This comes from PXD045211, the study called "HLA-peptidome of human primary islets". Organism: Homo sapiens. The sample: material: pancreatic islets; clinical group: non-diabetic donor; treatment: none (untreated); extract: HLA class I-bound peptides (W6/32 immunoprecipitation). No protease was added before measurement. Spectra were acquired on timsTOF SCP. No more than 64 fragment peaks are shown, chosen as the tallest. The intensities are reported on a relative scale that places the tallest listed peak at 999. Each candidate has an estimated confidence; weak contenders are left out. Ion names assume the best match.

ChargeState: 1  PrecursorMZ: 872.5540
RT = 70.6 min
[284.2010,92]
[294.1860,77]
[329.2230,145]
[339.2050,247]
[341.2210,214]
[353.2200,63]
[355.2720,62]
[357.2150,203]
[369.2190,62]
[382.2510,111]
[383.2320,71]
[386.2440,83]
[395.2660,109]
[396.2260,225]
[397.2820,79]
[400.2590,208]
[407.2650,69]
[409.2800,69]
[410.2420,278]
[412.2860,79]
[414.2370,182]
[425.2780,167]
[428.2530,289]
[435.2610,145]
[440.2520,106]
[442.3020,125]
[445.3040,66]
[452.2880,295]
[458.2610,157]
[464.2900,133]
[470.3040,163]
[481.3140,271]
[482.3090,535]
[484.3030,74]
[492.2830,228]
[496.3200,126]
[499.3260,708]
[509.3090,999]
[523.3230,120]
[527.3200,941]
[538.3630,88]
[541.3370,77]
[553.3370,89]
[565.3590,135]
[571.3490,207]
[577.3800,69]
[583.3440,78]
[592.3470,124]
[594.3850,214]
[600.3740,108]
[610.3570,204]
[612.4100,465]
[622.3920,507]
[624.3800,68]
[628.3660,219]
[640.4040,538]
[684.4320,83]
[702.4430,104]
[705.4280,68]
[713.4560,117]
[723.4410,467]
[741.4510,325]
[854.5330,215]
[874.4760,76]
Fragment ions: {"509.3090": "b6-H2O", "527.3200": "b6", "499.3260": "a6", "723.4410": "b8-H2O", "741.4510": "b8", "428.2530": "b5", "410.2420": "b5-H2O", "339.2050": "b4-H2O", "628.3660": "b7", "854.5330": "precursor-H2O", "400.2590": "a5", "610.3570": "b7-H2O", "357.2150": "b4", "329.2230": "a4", "713.4560": "a8", "600.3740": "a7", "702.4430": "y7", "684.4320": "y7-H2O", "445.3040": "y4"}
First choice: AVVSAVTLL (prob. 60%); else GLLGSVLTI (prob. 25%)
The evidence is split between these peptides.